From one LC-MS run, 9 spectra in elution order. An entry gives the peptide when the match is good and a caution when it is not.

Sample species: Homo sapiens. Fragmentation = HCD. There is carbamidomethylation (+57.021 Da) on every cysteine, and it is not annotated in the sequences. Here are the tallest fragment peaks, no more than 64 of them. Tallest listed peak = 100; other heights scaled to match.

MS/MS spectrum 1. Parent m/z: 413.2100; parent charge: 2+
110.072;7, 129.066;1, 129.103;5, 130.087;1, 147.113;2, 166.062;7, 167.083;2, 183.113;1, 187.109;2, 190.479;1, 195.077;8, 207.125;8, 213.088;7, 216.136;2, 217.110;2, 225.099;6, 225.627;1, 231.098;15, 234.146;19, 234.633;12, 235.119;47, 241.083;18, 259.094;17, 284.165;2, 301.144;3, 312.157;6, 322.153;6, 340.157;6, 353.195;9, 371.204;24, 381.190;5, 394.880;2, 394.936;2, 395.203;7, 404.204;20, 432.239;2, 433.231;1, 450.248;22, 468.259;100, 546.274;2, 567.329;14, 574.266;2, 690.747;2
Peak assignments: [(147.113, "y1"), (234.146, "y2"), (371.204, "y3"), (468.259, "y4"), (234.633, "y4^2"), (567.329, "y5"), (284.165, "y5^2"), (259.094, "b2"), (340.157, "b6^2"), (129.103, "y1-H2O"), (130.087, "y1-NH3"), (216.136, "y2-H2O"), (353.195, "y3-H2O"), (450.248, "y4-H2O"), (225.627, "y4-H2O^2"), (241.083, "b2-H2O"), (574.266, "b5-H2O"), (231.098, "a2"), (404.204, "precursor-H2O^2"), (207.125, "int PH-CO"), (225.099, "int HS"), (235.119, "int PH"), (322.153, "int PHS"), (110.072, "immonium H")]
Best hit: EEVPHSK
Confidence: 99%
Monoisotopic mass: 824.4028 Da; Protein: KN motif and ankyrin repeat domain-containing protein 4 (KANK4, Q5T7N3)

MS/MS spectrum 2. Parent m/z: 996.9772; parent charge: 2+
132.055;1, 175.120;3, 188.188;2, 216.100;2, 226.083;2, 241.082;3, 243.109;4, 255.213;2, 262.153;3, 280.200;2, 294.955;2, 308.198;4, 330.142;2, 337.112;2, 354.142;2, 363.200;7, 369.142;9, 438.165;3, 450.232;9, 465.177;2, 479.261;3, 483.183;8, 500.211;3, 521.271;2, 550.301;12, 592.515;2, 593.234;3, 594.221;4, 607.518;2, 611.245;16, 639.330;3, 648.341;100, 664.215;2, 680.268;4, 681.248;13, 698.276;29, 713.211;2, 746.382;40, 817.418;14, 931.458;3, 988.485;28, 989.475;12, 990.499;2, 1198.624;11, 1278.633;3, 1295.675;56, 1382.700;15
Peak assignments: [(175.120, "y1"), (262.153, "y2"), (363.200, "y3"), (450.232, "y4"), (521.271, "y5"), (746.382, "y7"), (817.418, "y8"), (931.458, "y9"), (988.485, "y10"), (1198.624, "y12"), (1295.675, "y13"), (648.341, "y13^2"), (1382.700, "y14"), (241.082, "b2"), (369.142, "b3"), (483.183, "b4"), (611.245, "b5"), (698.276, "b6"), (639.330, "y13-H2O^2"), (465.177, "b4-H2O"), (593.234, "b5-H2O"), (594.221, "b5-NH3"), (680.268, "b6-H2O"), (681.248, "b6-NH3"), (216.100, "int QS"), (243.109, "int QN"), (308.198, "int PPL"), (330.142, "int NQS"), (479.261, "int PPLGN"), (500.211, "int EQNQ"), (550.301, "int PPLGNA")]
Best hit: [-17.0265]-QEQNQSPPLGNAPQASTSR
Confidence: 99%
Monoisotopic mass: 1991.9297 Da; Protein: KN motif and ankyrin repeat domain-containing protein 4 (KANK4, Q5T7N3)

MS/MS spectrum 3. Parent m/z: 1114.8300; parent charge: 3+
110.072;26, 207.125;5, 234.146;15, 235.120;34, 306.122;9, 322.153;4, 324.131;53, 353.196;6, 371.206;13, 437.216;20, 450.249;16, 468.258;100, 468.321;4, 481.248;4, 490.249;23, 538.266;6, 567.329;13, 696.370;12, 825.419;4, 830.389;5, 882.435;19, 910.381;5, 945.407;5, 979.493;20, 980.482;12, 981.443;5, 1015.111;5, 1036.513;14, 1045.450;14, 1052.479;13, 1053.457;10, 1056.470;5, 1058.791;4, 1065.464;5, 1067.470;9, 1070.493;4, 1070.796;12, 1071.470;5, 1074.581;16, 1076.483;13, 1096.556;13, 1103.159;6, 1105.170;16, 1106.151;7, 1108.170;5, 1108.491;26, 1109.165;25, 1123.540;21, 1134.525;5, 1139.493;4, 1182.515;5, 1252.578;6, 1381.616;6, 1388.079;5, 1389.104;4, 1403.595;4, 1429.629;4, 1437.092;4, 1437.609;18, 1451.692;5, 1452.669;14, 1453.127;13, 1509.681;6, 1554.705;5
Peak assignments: [(234.146, "y2"), (371.206, "y3"), (468.258, "y4"), (567.329, "y5"), (696.370, "y6"), (825.419, "y7"), (882.435, "y8"), (979.493, "y9"), (490.249, "y9^2"), (1036.513, "y10"), (1123.540, "y11"), (1252.578, "y12"), (1381.616, "y13"), (1452.669, "y14"), (981.443, "b19^2"), (1182.515, "b23^2"), (353.196, "y3-H2O"), (450.249, "y4-H2O"), (481.248, "y9-H2O^2"), (1045.450, "y20-H2O^2"), (1429.629, "b28-NH3^2"), (1109.165, "precursor-NH3^3"), (207.125, "int PH-CO"), (235.120, "int PH"), (322.153, "int PHS"), (110.072, "immonium H")]
Best hit: AHLTCEAGQGIPEGTCHAAQ[+0.9840]ESGPGEEVPHSK
Confidence: 60%
Lower-ranked matches: AHLTCEAGQGIPEGTCHAAQESGPGEEVPHSK via the M+1 peak (20%); AHLTCEAGQ[+0.9840]GIPEGTCHAAQESGPGEEVPHSK (10%)
Protein: KN motif and ankyrin repeat domain-containing protein 4 (KANK4, Q5T7N3)

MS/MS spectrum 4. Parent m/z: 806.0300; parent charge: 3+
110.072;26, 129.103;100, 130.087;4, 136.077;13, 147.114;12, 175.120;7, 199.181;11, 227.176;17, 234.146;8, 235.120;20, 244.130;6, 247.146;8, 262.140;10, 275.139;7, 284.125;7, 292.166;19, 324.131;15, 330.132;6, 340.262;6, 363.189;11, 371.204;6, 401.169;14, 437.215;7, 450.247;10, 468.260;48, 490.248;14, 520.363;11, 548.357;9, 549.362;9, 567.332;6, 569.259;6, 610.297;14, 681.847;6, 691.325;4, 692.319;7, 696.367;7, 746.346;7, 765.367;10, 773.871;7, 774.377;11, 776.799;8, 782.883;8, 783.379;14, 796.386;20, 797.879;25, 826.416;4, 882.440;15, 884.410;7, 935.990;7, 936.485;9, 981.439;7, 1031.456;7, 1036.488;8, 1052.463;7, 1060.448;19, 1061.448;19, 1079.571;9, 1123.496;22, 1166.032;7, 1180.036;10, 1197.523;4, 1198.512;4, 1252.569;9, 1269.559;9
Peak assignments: [(147.114, "y1"), (234.146, "y2"), (371.204, "y3"), (468.260, "y4"), (567.332, "y5"), (696.367, "y6"), (882.440, "y8"), (490.248, "y9^2"), (1036.488, "y10"), (1252.569, "y12"), (129.103, "y1-H2O"), (130.087, "y1-NH3"), (450.247, "y4-H2O"), (292.166, "b3-H2O"), (284.125, "int PEG"), (110.072, "immonium H")]
Best hit: [+42.0106]-GIPEGTCHAAQESGPGEEVPHSK
Confidence: 90%
Monoisotopic mass: 2415.0761 Da; Protein: KN motif and ankyrin repeat domain-containing protein 4 (KANK4, Q5T7N3)

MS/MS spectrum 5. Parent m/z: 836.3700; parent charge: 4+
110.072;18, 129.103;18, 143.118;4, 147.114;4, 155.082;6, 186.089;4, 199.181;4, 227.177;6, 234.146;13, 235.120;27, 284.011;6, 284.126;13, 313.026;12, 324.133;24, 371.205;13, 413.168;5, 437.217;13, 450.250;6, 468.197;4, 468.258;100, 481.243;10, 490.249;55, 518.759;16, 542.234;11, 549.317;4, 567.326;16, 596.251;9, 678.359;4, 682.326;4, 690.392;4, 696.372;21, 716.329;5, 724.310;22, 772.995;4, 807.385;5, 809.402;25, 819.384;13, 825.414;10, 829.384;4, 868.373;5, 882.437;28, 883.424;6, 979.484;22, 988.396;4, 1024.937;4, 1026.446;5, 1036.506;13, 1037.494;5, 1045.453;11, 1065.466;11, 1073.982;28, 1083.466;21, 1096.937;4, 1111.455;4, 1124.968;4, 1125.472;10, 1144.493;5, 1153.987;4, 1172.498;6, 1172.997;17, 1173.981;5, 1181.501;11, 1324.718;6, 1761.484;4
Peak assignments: [(147.114, "y1"), (234.146, "y2"), (371.205, "y3"), (468.258, "y4"), (567.326, "y5"), (696.372, "y6"), (825.414, "y7"), (882.437, "y8"), (979.484, "y9"), (490.249, "y9^2"), (1036.506, "y10"), (518.759, "y10^2"), (1026.446, "b10"), (1153.987, "b22^2"), (129.103, "y1-H2O"), (450.250, "y4-H2O"), (549.317, "y5-H2O"), (678.359, "y6-H2O"), (481.243, "y9-H2O^2"), (1173.981, "b23-NH3^2"), (155.082, "int GP"), (235.120, "int PH"), (284.126, "int PEG"), (413.168, "int PGEE"), (110.072, "immonium H")]
Best hit: AHLTCEAGQ[+0.9840]GIPEGTCHAAQESGPGEEVPHSK
Confidence: 65%
Lower-ranked matches: AHLTCEAGQGIPEGTCHAAQESGPGEEVPHSK via the M+1 peak (15%); AHLTCEAGQGIPEGTCHAAQ[+0.9840]ESGPGEEVPHSK (10%)
Protein: KN motif and ankyrin repeat domain-containing protein 4 (KANK4, Q5T7N3)

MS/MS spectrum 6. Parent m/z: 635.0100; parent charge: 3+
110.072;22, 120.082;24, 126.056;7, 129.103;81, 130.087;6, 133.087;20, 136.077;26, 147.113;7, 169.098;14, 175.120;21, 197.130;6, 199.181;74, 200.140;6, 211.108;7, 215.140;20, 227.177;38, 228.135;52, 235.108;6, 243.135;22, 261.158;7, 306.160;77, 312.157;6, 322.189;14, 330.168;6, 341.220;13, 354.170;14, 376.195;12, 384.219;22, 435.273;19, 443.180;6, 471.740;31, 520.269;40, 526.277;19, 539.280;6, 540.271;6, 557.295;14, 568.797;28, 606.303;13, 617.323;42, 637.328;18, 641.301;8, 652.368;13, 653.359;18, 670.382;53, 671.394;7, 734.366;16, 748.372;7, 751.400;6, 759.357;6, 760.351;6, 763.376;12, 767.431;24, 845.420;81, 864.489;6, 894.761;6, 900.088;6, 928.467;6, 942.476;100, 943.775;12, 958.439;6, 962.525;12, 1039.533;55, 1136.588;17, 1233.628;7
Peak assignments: [(175.120, "y1"), (306.160, "y2"), (748.372, "y6"), (845.420, "y7"), (942.476, "y8"), (471.740, "y8^2"), (1039.533, "y9"), (520.269, "y9^2"), (1136.588, "y10"), (568.797, "y10^2"), (1233.628, "y11"), (617.323, "y11^2"), (228.135, "b2"), (341.220, "b3"), (557.295, "b5"), (670.382, "b6"), (767.431, "b7"), (864.489, "b8"), (211.108, "b2-NH3"), (539.280, "b5-H2O"), (540.271, "b5-NH3"), (652.368, "b6-H2O"), (653.359, "b6-NH3"), (200.140, "a2"), (197.130, "int PV"), (215.140, "int EI-CO"), (243.135, "int EI"), (312.157, "int ISE-H2O"), (330.168, "int ISE")]
Best hit: LNISEIPPPPPVEVDMR
Confidence: 99%
Monoisotopic mass: 1901.9921 Da; Protein: KN motif and ankyrin repeat domain-containing protein 4 (KANK4, Q5T7N3)

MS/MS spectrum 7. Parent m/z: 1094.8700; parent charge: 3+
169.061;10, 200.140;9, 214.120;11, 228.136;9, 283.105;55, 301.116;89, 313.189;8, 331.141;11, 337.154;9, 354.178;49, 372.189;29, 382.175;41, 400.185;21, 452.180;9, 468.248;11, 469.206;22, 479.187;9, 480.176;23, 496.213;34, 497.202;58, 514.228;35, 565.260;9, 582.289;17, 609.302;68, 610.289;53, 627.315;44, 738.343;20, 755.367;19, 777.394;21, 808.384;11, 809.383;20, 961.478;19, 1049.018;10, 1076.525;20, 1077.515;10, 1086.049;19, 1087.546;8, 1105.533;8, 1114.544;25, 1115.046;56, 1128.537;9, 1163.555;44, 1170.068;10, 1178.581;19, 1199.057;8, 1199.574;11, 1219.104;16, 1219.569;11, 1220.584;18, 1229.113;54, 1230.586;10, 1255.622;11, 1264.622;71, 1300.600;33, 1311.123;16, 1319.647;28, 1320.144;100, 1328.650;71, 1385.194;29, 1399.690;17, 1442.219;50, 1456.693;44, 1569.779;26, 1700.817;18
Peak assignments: [(961.478, "y8"), (1300.600, "y11"), (1456.693, "y13"), (1569.779, "y14"), (1700.817, "y15"), (1086.049, "y20^2"), (1114.544, "y21^2"), (1178.581, "y22^2"), (1229.113, "y23^2"), (1264.622, "y24^2"), (1328.650, "y25^2"), (1385.194, "y26^2"), (1442.219, "y27^2"), (301.116, "b3"), (400.185, "b4"), (514.228, "b5"), (627.315, "b6"), (755.367, "b7"), (313.189, "y3-H2O"), (1049.018, "y19-NH3^2"), (1077.515, "y20-NH3^2"), (1105.533, "y21-H2O^2"), (1170.068, "y22-NH3^2"), (1220.584, "y23-NH3^2"), (1255.622, "y24-H2O^2"), (1319.647, "y25-H2O^2"), (1320.144, "y25-NH3^2"), (169.061, "b2-H2O"), (283.105, "b3-H2O"), (382.175, "b4-H2O"), (496.213, "b5-H2O"), (497.202, "b5-NH3"), (609.302, "b6-H2O"), (610.289, "b6-NH3"), (738.343, "b7-NH3"), (809.383, "b8-NH3"), (372.189, "a4"), (200.140, "int NI-CO"), (214.120, "int NV"), (228.136, "int NI"), (1115.046, "y21^2 iso1")]
Best hit: EGNVNIQATQGGQTALMLGVSHDREDMVQAL
Confidence: 99%
Monoisotopic mass: 3281.5769 Da; Protein: KN motif and ankyrin repeat domain-containing protein 4 (KANK4, Q5T7N3)

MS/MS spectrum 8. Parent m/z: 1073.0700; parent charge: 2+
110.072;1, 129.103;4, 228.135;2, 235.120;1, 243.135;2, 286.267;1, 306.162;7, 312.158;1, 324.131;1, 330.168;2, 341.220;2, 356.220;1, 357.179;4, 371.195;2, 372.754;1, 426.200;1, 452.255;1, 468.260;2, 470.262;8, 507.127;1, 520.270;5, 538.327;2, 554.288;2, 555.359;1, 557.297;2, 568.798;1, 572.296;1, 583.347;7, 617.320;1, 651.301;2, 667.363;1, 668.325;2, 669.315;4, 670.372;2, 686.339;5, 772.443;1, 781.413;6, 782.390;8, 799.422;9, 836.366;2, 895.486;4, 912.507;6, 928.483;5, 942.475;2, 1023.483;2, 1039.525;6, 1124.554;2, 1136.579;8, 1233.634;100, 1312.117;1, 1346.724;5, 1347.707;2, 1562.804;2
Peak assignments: [(306.162, "y2"), (942.475, "y8"), (1039.525, "y9"), (520.270, "y9^2"), (1136.579, "y10"), (568.798, "y10^2"), (1233.634, "y11"), (617.320, "y11^2"), (1346.724, "y12"), (1562.804, "y14"), (243.135, "b2"), (356.220, "b3"), (470.262, "b4"), (583.347, "b5"), (670.372, "b6"), (799.422, "b7"), (912.507, "b8"), (452.255, "b4-H2O"), (781.413, "b7-H2O"), (782.390, "b7-NH3"), (895.486, "b8-NH3"), (228.135, "int LN"), (312.158, "int ISE-H2O"), (330.168, "int ISE"), (341.220, "int LNI"), (357.179, "int ELN")]
Best hit: IELNISEIPPPPPVEVDMR
Confidence: 99%
Monoisotopic mass: 2144.1187 Da; Protein: KN motif and ankyrin repeat domain-containing protein 4 (KANK4, Q5T7N3)

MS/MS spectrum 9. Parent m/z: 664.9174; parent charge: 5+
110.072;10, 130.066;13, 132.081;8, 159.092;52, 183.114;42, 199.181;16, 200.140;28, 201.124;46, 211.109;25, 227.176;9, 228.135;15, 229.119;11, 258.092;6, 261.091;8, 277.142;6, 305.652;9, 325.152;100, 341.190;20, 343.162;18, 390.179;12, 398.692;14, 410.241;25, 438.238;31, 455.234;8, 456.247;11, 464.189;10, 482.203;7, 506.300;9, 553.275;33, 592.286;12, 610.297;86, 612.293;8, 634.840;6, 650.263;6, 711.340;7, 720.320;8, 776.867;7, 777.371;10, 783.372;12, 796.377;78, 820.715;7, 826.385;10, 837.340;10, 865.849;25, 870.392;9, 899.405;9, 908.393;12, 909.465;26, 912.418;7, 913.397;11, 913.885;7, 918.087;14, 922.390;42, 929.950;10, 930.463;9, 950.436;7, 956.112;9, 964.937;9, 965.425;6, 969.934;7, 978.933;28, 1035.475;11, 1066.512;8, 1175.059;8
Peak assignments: [(553.275, "y5"), (277.142, "y5^2"), (610.297, "y6"), (305.652, "y6^2"), (796.377, "y7"), (398.692, "y7^2"), (909.465, "y8"), (455.234, "y8^2"), (929.950, "y17^2"), (1066.512, "y19^2"), (711.340, "y19^3"), (783.372, "y21^3"), (826.385, "y22^3"), (918.087, "y25^3"), (229.119, "b2"), (343.162, "b3"), (456.247, "b4"), (592.286, "y6-H2O"), (390.179, "y7-NH3^2"), (211.109, "b2-H2O"), (325.152, "b3-H2O"), (438.238, "b4-H2O"), (201.124, "a2"), (199.181, "int LL-CO"), (200.140, "int NL-CO"), (227.176, "int LL"), (228.135, "int NL"), (261.091, "int ME"), (110.072, "immonium H"), (159.092, "immonium W")]
Best hit: EVNLLGSMESESWGHRGEENGLLWGPDGHK
Confidence: 90%
Monoisotopic mass: 3319.5316 Da; Protein: KN motif and ankyrin repeat domain-containing protein 4 (KANK4, Q5T7N3)